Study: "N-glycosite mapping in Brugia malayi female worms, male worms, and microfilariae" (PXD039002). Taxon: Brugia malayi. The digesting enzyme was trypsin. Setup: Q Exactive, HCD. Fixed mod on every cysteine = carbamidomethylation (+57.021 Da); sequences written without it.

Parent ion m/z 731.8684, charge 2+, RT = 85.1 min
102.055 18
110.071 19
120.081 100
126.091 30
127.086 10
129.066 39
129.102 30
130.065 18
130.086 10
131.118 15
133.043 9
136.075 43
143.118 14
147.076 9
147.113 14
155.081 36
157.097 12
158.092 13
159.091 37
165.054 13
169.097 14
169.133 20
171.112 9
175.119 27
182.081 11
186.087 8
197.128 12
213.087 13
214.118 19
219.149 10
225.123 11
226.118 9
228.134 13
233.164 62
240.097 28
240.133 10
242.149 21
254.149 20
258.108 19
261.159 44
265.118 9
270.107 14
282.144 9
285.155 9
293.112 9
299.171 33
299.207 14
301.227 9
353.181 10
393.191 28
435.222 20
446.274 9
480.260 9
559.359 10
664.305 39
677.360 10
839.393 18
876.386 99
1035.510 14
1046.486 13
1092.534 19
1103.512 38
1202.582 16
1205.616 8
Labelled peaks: 175.119 -> y1, 393.191 -> y3, 664.305 -> y6, 876.386 -> y8, 1046.486 -> y10, 1103.512 -> y11, 1202.582 -> y12, 261.159 -> b2, 158.092 -> y1-NH3, 233.164 -> a2, 214.118 -> internal-VGG, 228.134 -> internal-GGL, 270.107 -> internal-PDG, 120.081 -> immonium F
ID: LFVGGLPDGVDSMR
ID confidence: 0.99
Modified residues: none
Theoretical neutral mass: 1461.7286 Da
Bonds covered: 7 of 13
Protein match: RNA-binding protein lark, putative (Bma-rnp-1, A0A4E9FRG2)
Taxon: Brugia malayi